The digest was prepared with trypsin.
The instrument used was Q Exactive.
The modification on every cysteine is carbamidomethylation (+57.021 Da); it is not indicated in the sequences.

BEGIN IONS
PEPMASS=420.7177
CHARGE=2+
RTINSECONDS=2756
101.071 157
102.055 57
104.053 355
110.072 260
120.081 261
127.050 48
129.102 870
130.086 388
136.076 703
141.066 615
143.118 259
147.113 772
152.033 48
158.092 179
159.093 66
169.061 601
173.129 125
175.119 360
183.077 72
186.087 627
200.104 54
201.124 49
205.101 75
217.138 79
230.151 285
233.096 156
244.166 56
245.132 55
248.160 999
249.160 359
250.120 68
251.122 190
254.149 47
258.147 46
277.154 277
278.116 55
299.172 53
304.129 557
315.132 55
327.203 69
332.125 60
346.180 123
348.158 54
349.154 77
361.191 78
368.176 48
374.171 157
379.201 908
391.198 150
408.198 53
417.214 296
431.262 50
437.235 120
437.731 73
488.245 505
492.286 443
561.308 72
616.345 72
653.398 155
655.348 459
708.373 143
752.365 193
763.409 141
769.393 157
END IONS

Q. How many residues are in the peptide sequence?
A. Peptide length = 7 residues.

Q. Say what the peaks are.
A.
| m/z | ion |
|---|---|
| 147.113 | y1 +K |
| 248.160 | y2 +T |
| 379.201 | y3 +M |
| 492.286 | y4 +L |
| 655.348 | y5 +Y |
| 769.393 | y6 +N |
| 186.087 | b2 +AN |
| 349.154 | b3 +Y |
| 129.102 | y1-H2O |
| 130.086 | y1-NH3 |
| 230.151 | y2-H2O |
| 361.191 | y3-H2O |
| 752.365 | y6-NH3 |
| 169.061 | b2-NH3 |
| 332.125 | b3-NH3 |
| 158.092 | a2 |
| 205.101 | internal MT-CO |
| 217.138 | internal LM-CO |
| 233.096 | internal MT |
| 245.132 | internal LM |
| 249.160 | internal YL-CO |
| 250.120 | internal NY-CO |
| 277.154 | internal YL |
| 278.116 | internal NY |
| 346.180 | internal LMT |
| 391.198 | internal NYL |
| 408.198 | internal YLM |
| 104.053 | imm M |
| 136.076 | imm Y |

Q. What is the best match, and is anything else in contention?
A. ANYLMTK [near certain, 99%]

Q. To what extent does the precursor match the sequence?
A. Referenced to the computed m/z of 420.7178, the error is -0.3 ppm.

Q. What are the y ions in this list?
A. y1, y2, y3, y4, y5 and y6.